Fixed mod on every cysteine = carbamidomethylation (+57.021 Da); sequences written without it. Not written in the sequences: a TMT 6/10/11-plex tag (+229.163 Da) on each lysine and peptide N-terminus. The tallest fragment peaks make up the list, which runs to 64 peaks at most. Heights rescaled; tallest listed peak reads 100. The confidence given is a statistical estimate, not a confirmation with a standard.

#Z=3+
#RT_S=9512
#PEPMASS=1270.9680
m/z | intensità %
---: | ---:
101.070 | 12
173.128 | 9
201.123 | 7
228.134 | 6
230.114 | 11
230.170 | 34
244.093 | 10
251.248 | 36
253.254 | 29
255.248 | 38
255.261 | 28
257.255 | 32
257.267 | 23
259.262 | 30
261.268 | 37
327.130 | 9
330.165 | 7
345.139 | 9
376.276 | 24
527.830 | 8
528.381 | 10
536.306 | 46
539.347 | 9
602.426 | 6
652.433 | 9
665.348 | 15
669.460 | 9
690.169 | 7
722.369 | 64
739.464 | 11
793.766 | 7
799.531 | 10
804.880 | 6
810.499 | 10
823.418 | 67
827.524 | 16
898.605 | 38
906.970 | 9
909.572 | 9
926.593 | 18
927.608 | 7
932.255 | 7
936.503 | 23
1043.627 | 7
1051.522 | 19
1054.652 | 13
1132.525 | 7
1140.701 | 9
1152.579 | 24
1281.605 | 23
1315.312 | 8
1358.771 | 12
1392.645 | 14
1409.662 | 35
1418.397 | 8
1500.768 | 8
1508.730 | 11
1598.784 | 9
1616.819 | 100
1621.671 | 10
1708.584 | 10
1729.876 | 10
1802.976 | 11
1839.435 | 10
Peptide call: RGILSAVQNSMDDLTQDQTVQETDITGECK
Posterior probability: 99%
Mods: only the fixed ones
Elemental formula: C151[13C]8H266N42[15N]2O59S2
Matched intensity: 66%
Neutral mass: 3809.882 Da
Order taken from the database: R1-L4, S5-A6, N9-D13, L14-T19
Assignments: {"1616.819": "b13", "823.418": "y5", "722.369": "y4", "536.306": "y2", "898.605": "a7", "1409.662": "y10", "230.170": "intact tag", "376.276": "y1", "1152.579": "y8", "936.503": "y6", "1281.605": "y9", "1051.522": "y7", "926.593": "b7", "827.524": "b6", "665.348": "y3", "1392.645": "y10-NH3", "1054.652": "b8", "101.070": "imm Q", "1508.730": "y11", "230.114": "int. TQ", "739.464": "b5-NH3", "810.499": "b6-NH3", "799.531": "a6", "244.093": "int. QD", "528.381": "a3", "669.460": "b4", "652.433": "b4-NH3", "906.970": "b15-H2O++", "909.572": "b7-NH3", "173.128": "int. LS-CO", "345.139": "int. TQD", "1598.784": "b13-H2O", "539.347": "b3-NH3", "327.130": "int. TQD-H2O", "527.830": "b8++", "330.165": "int. DLT", "201.123": "int. LS", "228.134": "int. VQ"}

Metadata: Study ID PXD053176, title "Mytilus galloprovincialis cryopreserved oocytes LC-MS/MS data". The sample is from Mytilus galloprovincialis. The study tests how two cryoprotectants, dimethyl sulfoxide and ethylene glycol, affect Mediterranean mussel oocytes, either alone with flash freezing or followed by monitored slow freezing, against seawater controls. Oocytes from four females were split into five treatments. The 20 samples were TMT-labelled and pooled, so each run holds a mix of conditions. Sample details: material: oocytes; multiplexed conditions: seawater control, DMSO 1.5 M, ethylene glycol 1.5 M, each cryoprotectant with flash freezing or monitored slow freezing; fraction: 4. The digestion used trypsin. The measurements were made on LTQ Orbitrap Elite.